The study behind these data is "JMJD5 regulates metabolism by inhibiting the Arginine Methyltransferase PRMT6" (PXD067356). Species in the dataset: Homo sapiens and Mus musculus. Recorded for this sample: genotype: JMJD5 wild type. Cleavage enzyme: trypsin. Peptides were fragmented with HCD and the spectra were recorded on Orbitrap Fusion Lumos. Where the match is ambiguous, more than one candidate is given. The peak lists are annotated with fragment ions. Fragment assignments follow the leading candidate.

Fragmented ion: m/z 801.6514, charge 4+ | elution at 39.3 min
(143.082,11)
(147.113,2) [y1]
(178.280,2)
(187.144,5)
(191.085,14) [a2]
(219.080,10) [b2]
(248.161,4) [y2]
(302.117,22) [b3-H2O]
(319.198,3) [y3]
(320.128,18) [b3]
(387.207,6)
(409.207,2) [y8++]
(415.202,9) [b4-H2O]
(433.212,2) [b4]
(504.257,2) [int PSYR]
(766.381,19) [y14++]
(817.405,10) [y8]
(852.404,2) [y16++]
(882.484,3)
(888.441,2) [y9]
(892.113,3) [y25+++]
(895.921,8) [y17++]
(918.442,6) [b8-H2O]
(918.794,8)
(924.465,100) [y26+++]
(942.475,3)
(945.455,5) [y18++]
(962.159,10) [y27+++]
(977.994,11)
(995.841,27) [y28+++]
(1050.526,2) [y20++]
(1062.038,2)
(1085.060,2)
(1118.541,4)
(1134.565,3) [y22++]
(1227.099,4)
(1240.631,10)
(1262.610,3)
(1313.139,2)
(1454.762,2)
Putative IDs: {"SMTLPSYRPAPLVSGDLRENMAPANSEATK": "secure"}
Molecular formula: C136H223N39O46S2
Calculated monoisotopic mass: 3202.5751 Da
Error: +0.4 ppm
Matched intensity: 79%
Cleavages seen: 15 of 29
Protein's organism: Homo sapiens
Observed mass: 3202.576 Da